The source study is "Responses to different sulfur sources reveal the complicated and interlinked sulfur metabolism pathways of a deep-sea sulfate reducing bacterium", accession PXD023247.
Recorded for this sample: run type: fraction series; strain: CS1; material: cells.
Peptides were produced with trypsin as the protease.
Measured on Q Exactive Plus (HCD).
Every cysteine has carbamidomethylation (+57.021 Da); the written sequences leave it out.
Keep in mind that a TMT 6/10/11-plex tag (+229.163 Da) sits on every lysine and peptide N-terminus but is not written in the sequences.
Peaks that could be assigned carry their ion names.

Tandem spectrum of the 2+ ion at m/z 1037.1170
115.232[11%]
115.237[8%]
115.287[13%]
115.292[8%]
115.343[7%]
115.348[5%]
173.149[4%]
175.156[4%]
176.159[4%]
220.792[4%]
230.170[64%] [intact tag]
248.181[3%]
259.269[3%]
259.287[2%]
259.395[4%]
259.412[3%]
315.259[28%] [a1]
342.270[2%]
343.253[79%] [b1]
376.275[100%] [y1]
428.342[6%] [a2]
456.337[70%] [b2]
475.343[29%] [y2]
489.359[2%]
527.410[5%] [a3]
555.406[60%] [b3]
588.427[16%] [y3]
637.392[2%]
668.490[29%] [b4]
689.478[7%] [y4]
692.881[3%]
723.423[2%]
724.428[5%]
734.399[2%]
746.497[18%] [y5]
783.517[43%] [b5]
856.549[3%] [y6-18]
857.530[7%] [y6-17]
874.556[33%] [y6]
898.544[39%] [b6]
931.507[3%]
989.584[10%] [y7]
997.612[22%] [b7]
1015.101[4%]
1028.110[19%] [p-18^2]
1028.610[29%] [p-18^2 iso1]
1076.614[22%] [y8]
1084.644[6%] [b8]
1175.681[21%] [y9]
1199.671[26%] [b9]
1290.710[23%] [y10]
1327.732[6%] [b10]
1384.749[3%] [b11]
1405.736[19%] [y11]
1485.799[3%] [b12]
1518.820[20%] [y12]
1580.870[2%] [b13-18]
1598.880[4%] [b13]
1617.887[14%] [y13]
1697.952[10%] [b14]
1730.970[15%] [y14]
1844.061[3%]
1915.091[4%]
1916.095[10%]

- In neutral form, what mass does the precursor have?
  The calculation (m/z − 1.00728) × 2 returns 2072.219 Da.

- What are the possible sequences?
  IIVLDDVSDQGTLVK
Match probability: 99%
Next best: none close

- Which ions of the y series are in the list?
  y1, y2, y3, y4, y5, y6, y7, y8, y9, y10, y11, y12, y13 and y14.

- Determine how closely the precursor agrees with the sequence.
  m/z calculated: 1037.1140. Resulting error: +2.9 ppm.

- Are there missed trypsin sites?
  Zero missed sites.